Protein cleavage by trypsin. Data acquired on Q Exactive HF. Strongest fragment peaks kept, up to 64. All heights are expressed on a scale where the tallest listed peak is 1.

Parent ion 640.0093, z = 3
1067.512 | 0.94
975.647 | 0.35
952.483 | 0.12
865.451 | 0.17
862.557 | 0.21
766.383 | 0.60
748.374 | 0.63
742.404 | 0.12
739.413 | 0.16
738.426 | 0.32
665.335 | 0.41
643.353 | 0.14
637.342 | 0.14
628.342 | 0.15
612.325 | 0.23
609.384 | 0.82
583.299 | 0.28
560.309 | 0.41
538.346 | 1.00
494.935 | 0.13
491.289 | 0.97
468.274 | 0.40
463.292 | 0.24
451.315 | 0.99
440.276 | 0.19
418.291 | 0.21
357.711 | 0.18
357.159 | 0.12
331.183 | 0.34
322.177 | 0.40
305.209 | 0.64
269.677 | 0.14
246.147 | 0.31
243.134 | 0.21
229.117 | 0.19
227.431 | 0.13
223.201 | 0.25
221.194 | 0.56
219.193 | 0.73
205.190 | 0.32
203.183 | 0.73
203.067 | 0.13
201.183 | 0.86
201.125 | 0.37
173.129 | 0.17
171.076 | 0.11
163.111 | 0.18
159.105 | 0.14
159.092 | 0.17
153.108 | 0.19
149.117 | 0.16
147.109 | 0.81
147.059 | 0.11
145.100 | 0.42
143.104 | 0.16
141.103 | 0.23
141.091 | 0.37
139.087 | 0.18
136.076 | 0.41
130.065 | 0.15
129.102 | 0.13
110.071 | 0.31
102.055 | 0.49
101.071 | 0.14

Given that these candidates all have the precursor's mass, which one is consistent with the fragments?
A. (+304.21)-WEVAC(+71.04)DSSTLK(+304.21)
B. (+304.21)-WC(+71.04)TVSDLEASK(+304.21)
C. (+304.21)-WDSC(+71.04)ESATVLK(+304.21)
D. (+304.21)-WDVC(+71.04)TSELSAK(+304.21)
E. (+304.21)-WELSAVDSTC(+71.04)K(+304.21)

B, (+304.21)-WC(+71.04)TVSDLEASK(+304.21). Number of matched b and y ions: 2 for A, 11 for B, 2 for C, 4 for D and 2 for E.

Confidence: probable, 90%
Assignments: {"102.055": "immonium E", "159.092": "immonium W", "269.677": "y2++", "305.209": "cleaved tag", "451.315": "y1", "463.292": "a1", "491.289": "b1", "538.346": "y2", "609.384": "y3", "637.342": "a2", "665.335": "b2", "738.426": "y4", "748.374": "b3-H2O", "766.383": "b3", "865.451": "b4", "952.483": "b5", "1067.512": "b6"}